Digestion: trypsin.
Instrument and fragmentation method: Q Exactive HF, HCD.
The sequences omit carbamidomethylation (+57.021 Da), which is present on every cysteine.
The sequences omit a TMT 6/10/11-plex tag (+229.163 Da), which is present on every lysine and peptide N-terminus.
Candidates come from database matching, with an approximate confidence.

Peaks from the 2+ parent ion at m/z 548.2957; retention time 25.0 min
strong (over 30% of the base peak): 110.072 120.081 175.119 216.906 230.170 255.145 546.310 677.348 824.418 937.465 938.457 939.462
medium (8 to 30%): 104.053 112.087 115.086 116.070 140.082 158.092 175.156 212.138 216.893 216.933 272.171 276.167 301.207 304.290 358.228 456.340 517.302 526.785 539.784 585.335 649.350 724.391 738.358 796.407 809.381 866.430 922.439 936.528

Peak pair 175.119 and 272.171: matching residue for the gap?
The distance between the peaks is 97.052, which fits the residue mass of proline (P), 97.053.

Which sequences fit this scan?
QTSMFPR (near certain, 98%)

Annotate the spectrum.
imm(M)	104.053
imm(R-NH3)	112.087
imm(F)	120.081
y1-NH3	158.092
y1	175.119
whole tag	230.170
y2-NH3	255.145
y2	272.171
b1	358.228
precursor-NH3^2	539.784
b3	546.310
a4	649.350
b4	677.348
y6	738.358
b5	824.418

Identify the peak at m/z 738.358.
m/z 738.358 represents y6, namely the last 6 residues (TSMFPR), charge 1+.